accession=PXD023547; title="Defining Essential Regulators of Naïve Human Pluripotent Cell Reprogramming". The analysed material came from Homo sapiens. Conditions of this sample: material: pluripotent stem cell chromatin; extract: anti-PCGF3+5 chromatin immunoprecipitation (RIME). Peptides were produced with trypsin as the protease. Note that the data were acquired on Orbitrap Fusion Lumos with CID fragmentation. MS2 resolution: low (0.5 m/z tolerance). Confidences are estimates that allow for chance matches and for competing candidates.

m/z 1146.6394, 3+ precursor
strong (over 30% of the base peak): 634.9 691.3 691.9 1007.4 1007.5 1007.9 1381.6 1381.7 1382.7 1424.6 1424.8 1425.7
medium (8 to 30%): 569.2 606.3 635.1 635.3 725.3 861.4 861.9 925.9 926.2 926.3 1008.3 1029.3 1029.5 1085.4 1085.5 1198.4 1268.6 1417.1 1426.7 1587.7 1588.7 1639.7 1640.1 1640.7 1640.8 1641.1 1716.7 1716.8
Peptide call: [+304.2071]-VSDK[+304.2071]VMIPQDEYPEINFVGLLIGPR
Confidence in the match: probable, 90%
Could also be: -
Modifications: a TMTpro tag on the N-terminus and a TMTpro tag on K4; Calculated mass: 3436.8925 Da; Precursor error: +1.1 ppm; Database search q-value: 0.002; Protein: Splicing factor 1 (SF1, Q15637); Organism: Homo sapiens
Annotation: 725.3 -> y7 | 1198.4 -> y11 | 1424.6 -> y13 +PE | 1587.7 -> y14 +Y | 1716.7 -> y15 +E | 1029.5 -> y18^2 +PQD | 1417.1 -> y22^2 | 606.3 -> b3 +[+304.2071]-VSD | 569.2 -> b5^2 +K[+304.2071]V | 1268.6 -> b6 +M | 634.9 -> b6^2 | 1381.7 -> b7 +I | 691.3 -> b7^2 | 861.4 -> b10^2 +PQD | 926.3 -> b11^2 +E | 1007.9 -> b12^2 +Y | 1588.7 -> b9-H2O | 1085.4 -> y10 or y19^2 | 1382.7 -> b7 13C